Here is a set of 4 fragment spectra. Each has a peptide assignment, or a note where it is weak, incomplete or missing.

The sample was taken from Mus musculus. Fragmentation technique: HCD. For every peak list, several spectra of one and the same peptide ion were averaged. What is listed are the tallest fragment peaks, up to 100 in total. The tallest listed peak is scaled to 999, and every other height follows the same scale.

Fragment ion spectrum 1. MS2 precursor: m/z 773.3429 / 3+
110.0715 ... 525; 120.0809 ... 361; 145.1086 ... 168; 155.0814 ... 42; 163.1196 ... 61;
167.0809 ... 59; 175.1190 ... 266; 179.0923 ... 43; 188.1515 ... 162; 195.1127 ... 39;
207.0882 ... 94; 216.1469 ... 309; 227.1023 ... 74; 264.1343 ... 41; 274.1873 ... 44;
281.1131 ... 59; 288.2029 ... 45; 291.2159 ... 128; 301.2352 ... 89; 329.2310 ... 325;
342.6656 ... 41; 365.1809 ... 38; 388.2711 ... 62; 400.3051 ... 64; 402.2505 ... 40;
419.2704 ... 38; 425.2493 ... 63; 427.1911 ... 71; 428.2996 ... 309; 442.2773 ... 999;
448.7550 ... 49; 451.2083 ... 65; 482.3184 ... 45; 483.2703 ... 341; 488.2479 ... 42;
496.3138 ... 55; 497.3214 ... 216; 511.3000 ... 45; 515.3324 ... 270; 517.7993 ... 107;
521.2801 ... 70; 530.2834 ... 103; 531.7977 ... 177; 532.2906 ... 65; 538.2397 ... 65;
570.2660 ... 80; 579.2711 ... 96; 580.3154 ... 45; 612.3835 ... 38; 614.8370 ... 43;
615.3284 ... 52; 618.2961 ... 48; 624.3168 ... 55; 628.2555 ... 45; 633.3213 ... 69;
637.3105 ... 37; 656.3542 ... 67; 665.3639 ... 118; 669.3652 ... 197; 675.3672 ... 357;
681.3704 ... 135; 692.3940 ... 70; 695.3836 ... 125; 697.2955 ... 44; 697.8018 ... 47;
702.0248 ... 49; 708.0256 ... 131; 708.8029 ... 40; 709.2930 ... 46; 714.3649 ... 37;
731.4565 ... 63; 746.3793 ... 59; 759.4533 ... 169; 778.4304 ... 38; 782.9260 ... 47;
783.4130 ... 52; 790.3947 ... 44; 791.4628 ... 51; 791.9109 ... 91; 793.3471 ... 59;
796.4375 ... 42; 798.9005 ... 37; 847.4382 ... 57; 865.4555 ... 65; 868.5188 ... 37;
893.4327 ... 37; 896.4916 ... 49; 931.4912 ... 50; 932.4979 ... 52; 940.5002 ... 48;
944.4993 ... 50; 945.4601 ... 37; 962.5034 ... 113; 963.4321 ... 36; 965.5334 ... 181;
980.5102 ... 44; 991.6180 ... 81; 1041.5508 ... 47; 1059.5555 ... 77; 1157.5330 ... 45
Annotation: 110.0715: immonium H, 120.0809: immonium F, 145.1086: whole tag, 155.0814: internal-PG, 175.1190: y1, 188.1515: a1, 195.1127: internal-PP, 216.1469: b1, 288.2029: y2, 301.2352: a2, 329.2310: b2, 400.3051: a3, 425.2493: y4-NH3, 428.2996: b3, 442.2773: y4, 448.7550: b7++, 483.2703: b8-H3PO4++, 497.3214: b4-H2O, 511.3000: y5-H3PO4, 515.3324: b4, 531.7977: b9-H3PO4++, 532.2906: b9-H3PO4++ iso1, 579.2711: y11-H3PO4++, 612.3835: b5, 628.2555: y11++, 695.3836: y7-H3PO4, 731.4565: a6, 759.4533: b6, 796.4375: y8-H3PO4, 963.4321: y9-H3PO4, 965.5334: b8-H3PO4, 1157.5330: y11-H3PO4
Possible sequences:
1. (itraq4)-AIVSPFHS(ph)PPS(ph)TPSS(ph)PGIR - 0.70
2. (itraq4)-AIVSPFHS(ph)PPST(ph)PSS(ph)PGIR - 0.25
Positional isomers that this scan does not fully resolve.

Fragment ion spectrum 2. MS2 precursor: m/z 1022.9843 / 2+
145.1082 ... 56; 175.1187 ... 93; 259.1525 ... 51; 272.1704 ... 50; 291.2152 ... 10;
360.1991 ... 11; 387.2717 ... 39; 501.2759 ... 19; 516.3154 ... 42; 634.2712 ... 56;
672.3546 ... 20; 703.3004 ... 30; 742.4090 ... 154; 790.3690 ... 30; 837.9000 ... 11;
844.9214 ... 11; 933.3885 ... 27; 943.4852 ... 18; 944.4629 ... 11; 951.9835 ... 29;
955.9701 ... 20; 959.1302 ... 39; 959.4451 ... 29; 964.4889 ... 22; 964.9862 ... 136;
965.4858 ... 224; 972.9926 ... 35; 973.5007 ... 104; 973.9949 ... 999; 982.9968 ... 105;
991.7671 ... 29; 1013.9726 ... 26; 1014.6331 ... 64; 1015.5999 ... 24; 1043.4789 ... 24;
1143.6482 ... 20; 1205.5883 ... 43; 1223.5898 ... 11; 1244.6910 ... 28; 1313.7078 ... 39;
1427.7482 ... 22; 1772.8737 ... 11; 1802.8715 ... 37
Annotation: 145.1082: whole tag, 175.1187: y1, 259.1525: b1, 360.1991: b2, 387.2717: y3, 516.3154: y4, 634.2712: b4, 703.3004: b5-H3PO4, 742.4090: y6, 844.9214: y13-H3PO4++, 933.3885: b7-H3PO4, 973.9949: precursor-H3PO4++, 1013.9726: precursor-H2O++, 1143.6482: y8, 1205.5883: b8-H3PO4, 1244.6910: y9, 1313.7078: y10-H3PO4, 1427.7482: y11-H3PO4, 1772.8737: b13-H3PO4
Possible sequences:
1. (itraq4)-NTC(cam)NS(ph)TEK(itraq4)PEELVR - 0.95
Chemical formula: C75[13C]6H138N23[15N]2O32PS
Backbone bonds with an ion: 9 of 13

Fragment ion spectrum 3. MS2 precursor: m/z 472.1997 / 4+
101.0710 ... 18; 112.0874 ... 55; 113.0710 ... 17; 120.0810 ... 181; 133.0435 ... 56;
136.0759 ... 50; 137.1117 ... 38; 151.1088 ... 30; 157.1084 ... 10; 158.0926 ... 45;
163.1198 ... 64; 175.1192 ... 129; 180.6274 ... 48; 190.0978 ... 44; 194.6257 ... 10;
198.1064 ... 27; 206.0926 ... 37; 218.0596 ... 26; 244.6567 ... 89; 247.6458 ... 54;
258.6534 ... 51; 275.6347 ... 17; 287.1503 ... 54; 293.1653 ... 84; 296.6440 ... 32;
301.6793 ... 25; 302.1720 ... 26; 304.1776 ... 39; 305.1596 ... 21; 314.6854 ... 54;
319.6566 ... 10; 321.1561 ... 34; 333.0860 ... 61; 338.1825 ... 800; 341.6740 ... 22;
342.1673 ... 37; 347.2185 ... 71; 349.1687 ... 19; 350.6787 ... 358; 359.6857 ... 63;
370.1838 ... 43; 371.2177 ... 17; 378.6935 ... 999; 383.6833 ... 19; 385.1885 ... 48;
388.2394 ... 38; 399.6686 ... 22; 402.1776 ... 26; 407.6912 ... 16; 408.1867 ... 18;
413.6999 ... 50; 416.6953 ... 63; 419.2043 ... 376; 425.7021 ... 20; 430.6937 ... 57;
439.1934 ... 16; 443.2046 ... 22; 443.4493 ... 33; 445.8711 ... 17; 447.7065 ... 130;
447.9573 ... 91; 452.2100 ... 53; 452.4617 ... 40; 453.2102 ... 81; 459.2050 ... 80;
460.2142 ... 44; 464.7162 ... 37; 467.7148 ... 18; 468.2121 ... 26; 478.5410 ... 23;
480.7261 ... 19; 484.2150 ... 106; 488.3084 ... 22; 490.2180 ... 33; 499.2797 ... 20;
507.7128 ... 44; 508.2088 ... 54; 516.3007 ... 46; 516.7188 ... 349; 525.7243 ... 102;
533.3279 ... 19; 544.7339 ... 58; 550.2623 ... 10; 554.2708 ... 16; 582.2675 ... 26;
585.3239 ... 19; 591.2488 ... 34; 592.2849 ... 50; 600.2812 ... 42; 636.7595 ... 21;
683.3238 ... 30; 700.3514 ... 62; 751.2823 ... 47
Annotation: 101.0710: immonium Q, 112.0874: immonium R-NH3, 120.0810: immonium F, 133.0435: immonium C(cam), 136.0759: immonium Y, 151.1088: b1++, 157.1084: y1-H2O, 158.0926: y1-NH3, 175.1192: y1, 194.6257: b2++, 218.0596: internal-C(cam)G, 258.6534: b3++, 293.1653: b4-H3PO4++, 296.6440: y4-NH3++, 304.1776: internal-FR, 305.1596: y4++, 321.1561: y2-NH3, 333.0860: internal-DC(cam)G, 338.1825: y2, 350.6787: b5-H3PO4++, 370.1838: y5-NH3++, 371.2177: b2-NH3, 378.6935: y5++, 388.2394: b2, 399.6686: b5++, 419.2043: internal-DFR, 430.6937: b6-H3PO4++, 447.7065: precursor-H3PO4++++, 447.9573: precursor-H3PO4++++ iso1, 453.2102: y3, 459.2050: b7-H3PO4++, 464.7162: y7++, 488.3084: a3, 499.2797: b3-NH3, 516.3007: b3, 516.7188: b8-H3PO4++, 544.7339: y8++, 582.2675: internal-FRDY, 585.3239: b4-H3PO4, 592.2849: y4-NH3, 636.7595: y10-H3PO4++, 700.3514: b5-H3PO4
Possible sequences:
1. (itraq4)-RSQS(ph)DC(cam)GDFRDYR - 0.99
Chemical formula: C70[13C]3H113N25[15N]O29PS
Backbone bonds with an ion: 10 of 12

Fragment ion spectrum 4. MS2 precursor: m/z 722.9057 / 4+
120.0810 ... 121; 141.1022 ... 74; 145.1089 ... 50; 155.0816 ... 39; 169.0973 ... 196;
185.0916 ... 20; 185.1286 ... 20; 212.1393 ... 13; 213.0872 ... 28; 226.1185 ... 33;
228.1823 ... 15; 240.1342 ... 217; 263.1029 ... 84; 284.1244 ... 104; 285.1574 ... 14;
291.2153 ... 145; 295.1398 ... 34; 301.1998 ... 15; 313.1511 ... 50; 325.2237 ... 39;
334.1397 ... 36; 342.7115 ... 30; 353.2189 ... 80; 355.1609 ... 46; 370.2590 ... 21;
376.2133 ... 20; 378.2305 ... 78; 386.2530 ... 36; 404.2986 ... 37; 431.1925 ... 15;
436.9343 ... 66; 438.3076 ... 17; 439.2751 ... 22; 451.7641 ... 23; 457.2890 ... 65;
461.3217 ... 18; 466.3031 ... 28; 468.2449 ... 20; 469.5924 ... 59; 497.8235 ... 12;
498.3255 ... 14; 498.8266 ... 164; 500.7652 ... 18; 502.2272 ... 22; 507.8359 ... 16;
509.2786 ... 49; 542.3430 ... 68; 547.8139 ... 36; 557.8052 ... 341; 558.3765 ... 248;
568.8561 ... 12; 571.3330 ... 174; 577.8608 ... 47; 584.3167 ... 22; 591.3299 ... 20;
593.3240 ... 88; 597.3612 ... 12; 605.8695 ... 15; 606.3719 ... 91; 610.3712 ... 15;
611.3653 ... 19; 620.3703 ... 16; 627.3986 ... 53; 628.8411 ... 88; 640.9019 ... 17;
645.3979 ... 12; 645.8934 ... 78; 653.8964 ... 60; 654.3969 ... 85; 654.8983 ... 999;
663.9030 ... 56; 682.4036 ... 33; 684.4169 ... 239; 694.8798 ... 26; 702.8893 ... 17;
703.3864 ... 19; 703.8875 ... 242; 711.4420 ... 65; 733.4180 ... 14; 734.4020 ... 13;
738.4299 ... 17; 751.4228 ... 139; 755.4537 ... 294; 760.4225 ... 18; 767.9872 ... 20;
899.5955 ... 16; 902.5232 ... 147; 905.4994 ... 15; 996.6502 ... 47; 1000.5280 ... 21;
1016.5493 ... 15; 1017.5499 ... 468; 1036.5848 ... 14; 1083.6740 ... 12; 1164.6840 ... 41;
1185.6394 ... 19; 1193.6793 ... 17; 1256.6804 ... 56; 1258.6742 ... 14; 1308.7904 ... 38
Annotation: 120.0810: immonium F, 141.1022: internal-PA-CO, 145.1089: whole tag, 155.0816: internal-PG, 169.0973: internal-PA, 185.0916: internal-SP, 185.1286: internal-LA, 213.0872: internal-DP, 226.1185: internal-PGA, 240.1342: internal-PAA, 263.1029: internal-FD, 284.1244: internal-DPA, 291.2153: y1, 313.1511: internal-PGAS, 334.1397: internal-AFD, 353.2189: internal-PAAL, 355.1609: internal-DPAA, 370.2590: internal-PK(itraq4), 386.2530: b2, 404.2986: y2, 431.1925: internal-AFDP, 439.2751: b3-H2O, 457.2890: b3, 461.3217: y3, 466.3031: internal-PAALL, 469.5924: y11+++, 498.8266: y7-H3PO4++, 542.3430: y8-H3PO4++, 547.8139: y7++, 558.3765: y4, 571.3330: b4, 577.8608: y9-H3PO4++, 591.3299: y8++, 606.3719: y10-H3PO4++, 627.3986: y5-H3PO4, 654.8983: y11-H3PO4++, 682.4036: internal-PGASPK(itraq4), 684.4169: b5, 694.8798: y11-H2O++, 703.8875: y11++, 711.4420: y12-H3PO4++, 738.4299: b6-NH3, 751.4228: y12-H2O++, 755.4537: b6, 760.4225: y12++, 767.9872: y13-H3PO4++, 899.5955: y6-H3PO4, 902.5232: b7, 996.6502: y7-H3PO4, 1000.5280: b8-NH3, 1017.5499: b8, 1083.6740: y8-H3PO4, 1185.6394: b10, 1256.6804: b11, 1308.7904: y11-H3PO4
Possible sequences:
1. (itraq4)-LQANLAFDPAALLPGASPK(itraq4)S(ph)PGLK(itraq4) - 0.98
Chemical formula: C121[13C]9H215N31[15N]3O37P
Backbone bonds with an ion: 17 of 23